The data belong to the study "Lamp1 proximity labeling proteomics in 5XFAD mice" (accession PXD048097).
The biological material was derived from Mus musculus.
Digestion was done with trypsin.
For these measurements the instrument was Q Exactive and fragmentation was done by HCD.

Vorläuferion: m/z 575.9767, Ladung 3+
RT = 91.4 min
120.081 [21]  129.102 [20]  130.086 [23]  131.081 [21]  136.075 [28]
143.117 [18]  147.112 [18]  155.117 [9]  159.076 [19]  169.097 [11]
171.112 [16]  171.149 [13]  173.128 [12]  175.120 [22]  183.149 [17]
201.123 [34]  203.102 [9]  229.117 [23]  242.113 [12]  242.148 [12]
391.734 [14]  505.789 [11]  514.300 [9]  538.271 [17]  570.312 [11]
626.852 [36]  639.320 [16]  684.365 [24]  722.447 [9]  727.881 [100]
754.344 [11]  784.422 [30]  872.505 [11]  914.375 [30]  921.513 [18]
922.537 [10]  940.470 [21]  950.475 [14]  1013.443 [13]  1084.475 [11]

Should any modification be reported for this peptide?
No modifications to list.

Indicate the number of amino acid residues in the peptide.
Number of residues: 16.

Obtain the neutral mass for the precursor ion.
Multiplying (m/z − 1.00728) by 3 gives a neutral mass of 1724.908 Da.

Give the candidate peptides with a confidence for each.
1. SAISDIEVESRPLPGR 0.99

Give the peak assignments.
mz,ion
727.881,y13++
626.852,y11++
784.422,y14++
684.365,y12++
175.120,y1
131.081,a2
159.076,b2
391.734,y7++
505.789,y9++
570.312,y10++

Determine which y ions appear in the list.
y1, y7, y9, y10, y11, y12, y13 and y14.

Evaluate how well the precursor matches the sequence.
theoretical_mz=575.9758; error=+1.5 ppm.